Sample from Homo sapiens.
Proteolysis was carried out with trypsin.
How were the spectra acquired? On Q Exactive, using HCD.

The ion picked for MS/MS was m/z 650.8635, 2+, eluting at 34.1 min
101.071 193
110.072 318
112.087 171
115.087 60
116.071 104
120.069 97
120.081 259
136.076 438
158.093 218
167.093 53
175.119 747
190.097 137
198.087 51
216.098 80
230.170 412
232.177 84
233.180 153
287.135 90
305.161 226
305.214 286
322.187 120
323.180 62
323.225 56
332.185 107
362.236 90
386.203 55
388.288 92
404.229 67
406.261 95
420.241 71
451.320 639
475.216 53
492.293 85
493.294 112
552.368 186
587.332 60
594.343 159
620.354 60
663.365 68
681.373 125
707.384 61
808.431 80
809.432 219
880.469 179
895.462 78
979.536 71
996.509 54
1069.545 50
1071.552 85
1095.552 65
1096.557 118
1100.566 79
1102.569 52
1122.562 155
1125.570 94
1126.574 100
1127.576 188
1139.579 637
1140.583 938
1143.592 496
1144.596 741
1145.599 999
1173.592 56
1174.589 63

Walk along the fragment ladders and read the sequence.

The precursor at m/z 650.8635 with charge 2+ has a neutral mass of 1299.712 Da.

y series, C-terminal residue first, counted from water plus a proton (19.018):
y1 175.119: +156.101 = R
y2 322.187: +147.068 = F
y4 492.293: +170.106 = a gap that could be A + V, or G + L/I
y5 620.354: +128.061 = Q
y6 707.384: +87.030 = S
y7 808.431: +101.047 = T
y8 895.462: +87.031 = S
Going from the last y ion to the whole peptide (MH+): 405.26 = T with the terminal +304.21

b series, N-terminal residue first, counted from a proton (1.007):
b1 406.261: +405.254 = T with the terminal +304.21
b2 493.294: +87.033 = S
b3 594.343: +101.049 = T
b4 681.373: +87.030 = S
b5 809.432: +128.059 = Q
b6 880.469: +71.037 = A
b7 979.536: +99.067 = V
Interval from the last b ion to the full peptide (MH+ less H2O): 303.17 = a gap that could be F + R

Answer: the peptide is [+304.2071]-TSTSQAVFR, with calculated mass 1299.711 Da.

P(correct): 0.99
Fragment ions: 101.071 = Imm-Q, 112.087 = Imm-R-17, 120.081 = Imm-F, 158.093 = y1-17, 175.119 = y1, 287.135 = internal-SQA, 305.161 = y2-17, 305.214 = intact tag, 322.187 = y2, 386.203 = internal-SQAV, 404.229 = y3-17, 406.261 = b1, 492.293 = y4, 493.294 = b2, 594.343 = b3, 620.354 = y5, 663.365 = b4-18, 681.373 = b4, 707.384 = y6, 808.431 = y7, 809.432 = b5, 880.469 = b6, 895.462 = y8, 979.536 = b7